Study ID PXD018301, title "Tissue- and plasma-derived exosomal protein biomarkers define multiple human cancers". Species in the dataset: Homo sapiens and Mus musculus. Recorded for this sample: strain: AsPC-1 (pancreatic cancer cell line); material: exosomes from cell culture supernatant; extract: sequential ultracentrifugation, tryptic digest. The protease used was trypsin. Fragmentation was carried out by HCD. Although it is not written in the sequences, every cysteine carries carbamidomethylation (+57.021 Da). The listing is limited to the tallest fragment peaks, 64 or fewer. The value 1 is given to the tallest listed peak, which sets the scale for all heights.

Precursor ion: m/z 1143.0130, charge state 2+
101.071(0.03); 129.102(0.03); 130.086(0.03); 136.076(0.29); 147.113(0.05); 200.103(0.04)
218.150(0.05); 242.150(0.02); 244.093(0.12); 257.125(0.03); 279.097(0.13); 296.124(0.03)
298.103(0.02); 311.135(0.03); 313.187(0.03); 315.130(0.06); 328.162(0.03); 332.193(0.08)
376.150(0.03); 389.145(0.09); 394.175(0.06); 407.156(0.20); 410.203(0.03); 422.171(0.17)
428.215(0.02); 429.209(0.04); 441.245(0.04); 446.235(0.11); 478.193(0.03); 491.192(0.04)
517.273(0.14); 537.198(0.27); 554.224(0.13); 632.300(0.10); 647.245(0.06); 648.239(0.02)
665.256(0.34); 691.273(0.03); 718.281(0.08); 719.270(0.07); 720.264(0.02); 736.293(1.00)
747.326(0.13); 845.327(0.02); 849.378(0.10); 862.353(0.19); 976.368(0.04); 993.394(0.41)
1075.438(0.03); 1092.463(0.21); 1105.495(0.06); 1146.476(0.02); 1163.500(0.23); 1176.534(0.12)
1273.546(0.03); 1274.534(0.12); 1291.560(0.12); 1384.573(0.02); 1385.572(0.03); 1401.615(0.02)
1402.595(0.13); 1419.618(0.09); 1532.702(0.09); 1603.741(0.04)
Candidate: QFYDQALQQAVMDDDANNAK
How sure: very high, 99%
Chemical formula: C96H145N27O36S
Calculated mass: 2284.0066 Da
Explained intensity: 90%
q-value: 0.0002
Species: Mus musculus
Measured neutral mass: 2284.011 Da
Residues whose order the peaks leave open: Q1-D4
Annotated peaks: 101.071: a1, 129.102: y1-H2O, 130.086: y1-NH3, 136.076: immonium Y, 147.113: y1, 200.103: int(QA), 218.150: y2, 242.150: int(LQ), 244.093: int(DQ), 257.125: int(QQ), 279.097: int(YD), 313.187: int(QAL), 315.130: int(DQA), 328.162: int(QQA), 332.193: y3, 407.156: int(YDQ), 422.171: b3-NH3, 428.215: int(DQAL), 429.209: y4-NH3, 441.245: int(QALQ), 446.235: y4, 478.193: int(YDQA), 517.273: y5, 537.198: b4-NH3, 554.224: b4, 632.300: y6, 665.256: b5-NH3, 736.293: b6-NH3, 747.326: y7, 845.327: y8-NH3, 849.378: b7-NH3, 862.353: y8, 976.368: y9-NH3, 993.394: y9, 1075.438: y10-NH3, 1092.463: y10, 1105.495: b9-NH3, 1146.476: y11-NH3, 1163.500: y11, 1176.534: b10-NH3, 1273.546: y12-H2O, 1274.534: y12-NH3, 1291.560: y12, 1401.615: y13-H2O, 1402.595: y13-NH3, 1419.618: y13, 1532.702: y14, 1603.741: y15